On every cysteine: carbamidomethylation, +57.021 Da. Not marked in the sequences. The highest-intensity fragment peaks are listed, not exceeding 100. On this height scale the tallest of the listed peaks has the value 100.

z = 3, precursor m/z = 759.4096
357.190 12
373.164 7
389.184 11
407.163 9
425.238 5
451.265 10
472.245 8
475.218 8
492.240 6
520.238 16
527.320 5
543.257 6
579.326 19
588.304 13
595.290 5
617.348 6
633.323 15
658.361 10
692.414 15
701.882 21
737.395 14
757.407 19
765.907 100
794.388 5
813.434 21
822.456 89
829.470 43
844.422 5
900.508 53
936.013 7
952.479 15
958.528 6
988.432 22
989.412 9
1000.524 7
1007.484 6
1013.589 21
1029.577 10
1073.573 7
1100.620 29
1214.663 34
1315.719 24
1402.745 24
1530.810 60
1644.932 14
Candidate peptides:
* LYENILGASTNSLAHIQYLR - 0.99
Chemical formula: C102H162N28O31 | Calculated mass: 2275.1961 Da | Mass error: +4.8 ppm | Share of listed intensity explained: 74% | Cleavages seen: 16 of 19 | Order taken from the database: L1-Y2, Y18-R20
Identified fragments:
y3+	451.265
b4+	520.238
y4+	579.326
b5+	633.323
y11++	658.361
y5+	692.414
y12++	701.882
y13++	737.395
y14++	765.907
y15-H2O++	813.434
y15++	822.456
y6+	829.470
y7+	900.508
y17++	936.013
y18++	1000.524
y8+	1013.589
y9+	1100.620
y10+	1214.663
y11+	1315.719
y12+	1402.745
y14+	1530.810

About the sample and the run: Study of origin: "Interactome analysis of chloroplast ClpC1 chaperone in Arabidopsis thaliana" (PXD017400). The sample under study is from Arabidopsis thaliana. Recorded for this sample: material: rosette leaf, StrepTactin affinity eluate. Protease for the digest: trypsin. Spectra were acquired on Q Exactive.